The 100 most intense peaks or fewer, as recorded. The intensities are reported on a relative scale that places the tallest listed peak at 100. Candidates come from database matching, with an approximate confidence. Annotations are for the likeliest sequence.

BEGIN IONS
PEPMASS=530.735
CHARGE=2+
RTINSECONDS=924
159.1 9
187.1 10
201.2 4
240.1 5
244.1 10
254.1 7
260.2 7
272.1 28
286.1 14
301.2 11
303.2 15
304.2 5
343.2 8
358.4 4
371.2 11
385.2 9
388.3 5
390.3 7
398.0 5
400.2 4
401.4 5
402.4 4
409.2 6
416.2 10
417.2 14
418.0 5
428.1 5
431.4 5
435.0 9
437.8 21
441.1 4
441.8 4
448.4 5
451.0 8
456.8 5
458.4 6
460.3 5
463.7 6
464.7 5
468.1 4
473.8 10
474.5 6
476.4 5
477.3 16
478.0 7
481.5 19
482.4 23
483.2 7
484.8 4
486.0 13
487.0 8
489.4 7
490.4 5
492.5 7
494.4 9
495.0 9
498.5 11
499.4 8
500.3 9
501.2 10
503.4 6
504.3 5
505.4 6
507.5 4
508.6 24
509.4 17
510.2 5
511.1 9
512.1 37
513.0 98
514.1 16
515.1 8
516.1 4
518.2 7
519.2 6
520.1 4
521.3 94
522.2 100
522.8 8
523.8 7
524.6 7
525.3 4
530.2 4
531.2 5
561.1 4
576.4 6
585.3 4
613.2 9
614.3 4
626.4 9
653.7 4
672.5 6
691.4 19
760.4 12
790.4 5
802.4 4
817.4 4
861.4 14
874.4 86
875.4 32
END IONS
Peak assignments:
613.2 → y5+
760.4 → y6+ +F
874.4 → y7+ +N
437.8 → y7++
187.1 → b2+ +SV
301.2 → b3+ +N
159.1 → a2+
522.2 → precursor-H2O++
614.3 → y5+ M+1
875.4 → y7+ M+1
Likeliest peptide: SVNFDM(diox)TSK
Conf.: 0.90
Formula: C43H69N11O18S
Matched intensity: 24%
Cleavages seen: 3 of 8
Protein match: Programmed cell death 6-interacting protein (PDCD6IP, Q8WUM4)
Species: Homo sapiens

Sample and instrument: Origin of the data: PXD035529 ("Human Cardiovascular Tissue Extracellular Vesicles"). Sample details: organism: Homo sapiens; material: carotid artery tissue extracellular vesicles. The proteins underwent trypsin digestion. The spectra come from Orbitrap Fusion Lumos, and fragmentation was by CID. Fragment tolerance: 0.5 m/z.